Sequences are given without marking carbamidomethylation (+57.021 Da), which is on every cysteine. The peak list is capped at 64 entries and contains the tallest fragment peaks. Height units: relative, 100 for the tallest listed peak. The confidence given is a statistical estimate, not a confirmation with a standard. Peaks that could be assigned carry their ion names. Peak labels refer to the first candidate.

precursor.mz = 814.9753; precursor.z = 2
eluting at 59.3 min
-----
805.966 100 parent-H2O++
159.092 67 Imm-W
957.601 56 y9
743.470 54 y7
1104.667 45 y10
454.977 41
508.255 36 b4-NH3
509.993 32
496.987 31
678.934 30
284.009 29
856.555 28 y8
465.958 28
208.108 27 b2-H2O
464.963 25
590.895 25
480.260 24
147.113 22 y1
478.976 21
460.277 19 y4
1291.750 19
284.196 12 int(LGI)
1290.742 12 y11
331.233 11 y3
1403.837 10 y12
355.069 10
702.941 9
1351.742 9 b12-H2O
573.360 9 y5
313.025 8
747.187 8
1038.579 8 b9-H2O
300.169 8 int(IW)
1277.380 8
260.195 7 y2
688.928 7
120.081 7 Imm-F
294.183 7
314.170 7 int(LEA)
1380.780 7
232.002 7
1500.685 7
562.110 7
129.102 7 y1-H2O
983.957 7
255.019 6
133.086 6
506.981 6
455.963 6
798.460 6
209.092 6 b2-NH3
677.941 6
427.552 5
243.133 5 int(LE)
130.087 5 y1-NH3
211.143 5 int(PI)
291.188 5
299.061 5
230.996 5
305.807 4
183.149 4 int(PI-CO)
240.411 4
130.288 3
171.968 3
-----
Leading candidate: QPIWFTLGILEALK
Certainty: 99%
Modified residues: none
Calculated mass: 1627.9338 Da
Bonds covered: 11 of 13
From protein: Peptidyl-prolyl cis-trans isomerase FKBP14 (FKBP14, Q9NWM8)
Measured neutral mass: 1627.936 Da
Residues whose order the peaks leave open: Q1-P2, G8-I9

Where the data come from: Material from Homo sapiens was analysed. These are HCD spectra.